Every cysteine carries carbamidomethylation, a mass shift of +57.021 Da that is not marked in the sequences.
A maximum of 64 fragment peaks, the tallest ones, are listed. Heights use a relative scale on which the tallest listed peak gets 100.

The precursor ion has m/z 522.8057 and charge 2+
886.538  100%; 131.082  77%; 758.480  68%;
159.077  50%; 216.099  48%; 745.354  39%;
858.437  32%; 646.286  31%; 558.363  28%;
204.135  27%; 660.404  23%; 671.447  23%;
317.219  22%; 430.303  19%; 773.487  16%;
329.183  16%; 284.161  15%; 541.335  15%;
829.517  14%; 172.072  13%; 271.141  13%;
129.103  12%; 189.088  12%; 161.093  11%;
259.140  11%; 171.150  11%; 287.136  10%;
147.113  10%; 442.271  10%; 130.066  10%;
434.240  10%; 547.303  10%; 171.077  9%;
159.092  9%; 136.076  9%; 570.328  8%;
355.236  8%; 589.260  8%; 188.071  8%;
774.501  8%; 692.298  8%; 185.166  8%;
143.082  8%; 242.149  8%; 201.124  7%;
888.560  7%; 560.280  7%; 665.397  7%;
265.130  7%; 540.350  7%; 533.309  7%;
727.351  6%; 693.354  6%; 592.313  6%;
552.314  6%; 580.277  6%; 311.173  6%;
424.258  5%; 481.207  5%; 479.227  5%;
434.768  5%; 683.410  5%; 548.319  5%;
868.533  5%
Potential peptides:
#1 SAGASIQLLGK (0.99)
Modified residues: none; Calculated monoisotopic mass: 1043.5975 Da; Error: -0.6 ppm; Bond coverage: 9 of 10; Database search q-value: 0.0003; Neutral mass: 1043.597 Da
What each peak is: 147.113: y(1) +K | 204.135: y(2) +G | 317.219: y(3) +L | 430.303: y(4) +L | 558.363: y(5) +Q | 671.447: y(6) +I | 758.480: y(7) +S | 829.517: y(8) +A | 886.538: y(9) +G | 159.077: b(2) +SA | 216.099: b(3) +G | 287.136: b(4) +A | 129.103: y(1)-18 | 541.335: y(5)-17 | 868.533: y(9)-18 | 434.768: y(9)-18^2+ | 131.082: a(2) | 259.140: a(4) | 201.124: internal SI | 242.149: internal IQ | 311.173: internal SIQ-18 | 329.183: internal SIQ | 355.236: internal IQL

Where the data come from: Proteins were proteolysed with trypsin. Instrument and fragmentation method: Q Exactive, HCD.